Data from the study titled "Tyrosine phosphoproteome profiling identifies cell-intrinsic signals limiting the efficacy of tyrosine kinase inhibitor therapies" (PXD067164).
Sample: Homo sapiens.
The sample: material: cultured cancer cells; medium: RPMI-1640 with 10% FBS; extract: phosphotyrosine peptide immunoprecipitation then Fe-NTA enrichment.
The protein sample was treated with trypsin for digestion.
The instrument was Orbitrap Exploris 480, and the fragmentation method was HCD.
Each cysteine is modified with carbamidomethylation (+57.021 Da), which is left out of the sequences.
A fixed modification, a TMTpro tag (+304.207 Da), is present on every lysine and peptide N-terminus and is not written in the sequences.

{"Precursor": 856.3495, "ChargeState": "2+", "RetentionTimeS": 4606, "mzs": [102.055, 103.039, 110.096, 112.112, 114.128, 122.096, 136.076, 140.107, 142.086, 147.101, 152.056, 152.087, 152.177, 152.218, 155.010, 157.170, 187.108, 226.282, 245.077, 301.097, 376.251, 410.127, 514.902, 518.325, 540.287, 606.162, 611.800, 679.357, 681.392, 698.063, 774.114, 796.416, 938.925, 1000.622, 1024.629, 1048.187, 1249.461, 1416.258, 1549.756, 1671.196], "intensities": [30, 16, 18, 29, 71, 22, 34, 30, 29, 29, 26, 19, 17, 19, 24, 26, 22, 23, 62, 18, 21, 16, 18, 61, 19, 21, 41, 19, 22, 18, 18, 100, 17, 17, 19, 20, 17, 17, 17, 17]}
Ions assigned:
376.25 b1 +A
518.33 b3 +AA
681.39 b4 +Y
796.42 b5 +D
245.08 y2-H2O
102.06 immonium E
136.08 immonium Y
Likeliest peptide: AAAYDIS[Phospho]EDEED
Estimated confidence: good
Modified residues: phosphorylation on S7
Calculated monoisotopic mass: 1710.6834 Da
Bond coverage: 4 of 11
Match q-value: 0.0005
Species: Homo sapiens